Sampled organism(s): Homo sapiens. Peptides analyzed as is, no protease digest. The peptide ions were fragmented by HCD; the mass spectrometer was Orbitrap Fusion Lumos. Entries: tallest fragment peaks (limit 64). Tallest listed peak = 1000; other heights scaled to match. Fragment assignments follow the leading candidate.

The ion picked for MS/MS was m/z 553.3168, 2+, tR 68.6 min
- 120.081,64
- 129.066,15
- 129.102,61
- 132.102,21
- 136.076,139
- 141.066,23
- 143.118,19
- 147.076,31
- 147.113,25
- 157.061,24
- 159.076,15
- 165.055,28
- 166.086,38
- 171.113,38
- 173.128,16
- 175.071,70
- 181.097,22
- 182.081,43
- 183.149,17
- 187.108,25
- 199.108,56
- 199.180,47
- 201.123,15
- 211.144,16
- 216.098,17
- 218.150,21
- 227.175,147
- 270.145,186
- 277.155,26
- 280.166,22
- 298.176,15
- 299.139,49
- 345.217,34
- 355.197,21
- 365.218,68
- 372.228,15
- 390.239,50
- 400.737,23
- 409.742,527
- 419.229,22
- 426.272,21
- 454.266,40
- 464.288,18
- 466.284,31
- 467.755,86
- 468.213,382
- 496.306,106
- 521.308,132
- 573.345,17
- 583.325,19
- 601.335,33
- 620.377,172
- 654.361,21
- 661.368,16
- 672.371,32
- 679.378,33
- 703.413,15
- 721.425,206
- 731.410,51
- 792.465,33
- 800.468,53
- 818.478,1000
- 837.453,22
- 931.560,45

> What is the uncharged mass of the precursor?
1104.619 Da, calculated as (m/z − 1.00728) × 2.

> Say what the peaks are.
120.081 immonium F, 129.102 y1-H2O, 147.076 a2, 147.113 y1, 157.061 b2-H2O, 171.113 PT-CO internal, 175.071 b2, 181.097 PT-H2O internal, 183.149 LP-CO internal, 199.108 PT internal, 201.123 y2-NH3, 211.144 LP internal, 218.150 y2, 270.145 b3-H2O, 280.166 SLP-H2O internal, 298.176 SLP internal, 355.197 PTVG internal, 365.218 y3, 400.737 y8-H2O^2, 409.742 y8^2, 454.266 PTVGV internal, 464.288 y4, 466.284 y9^2, 521.308 y5, 601.335 PTVGVF internal, 620.377 y6, 703.413 y7-H2O, 721.425 y7, 800.468 y8-H2O, 818.478 y8, 931.560 y9

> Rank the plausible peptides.
SSLPTVGVFAK
Reliability: confident

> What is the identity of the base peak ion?
That peak, m/z 818.478, is y8: the last 8 residues (PTVGVFAK), charge 1+.

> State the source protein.
Apoptosis-inducing factor 1, mitochondrial (AIFM1, O95831), residues 500 to 510.

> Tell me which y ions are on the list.
y1, y2, y3, y4, y5, y6, y7, y8 and y9.

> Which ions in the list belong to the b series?
b2.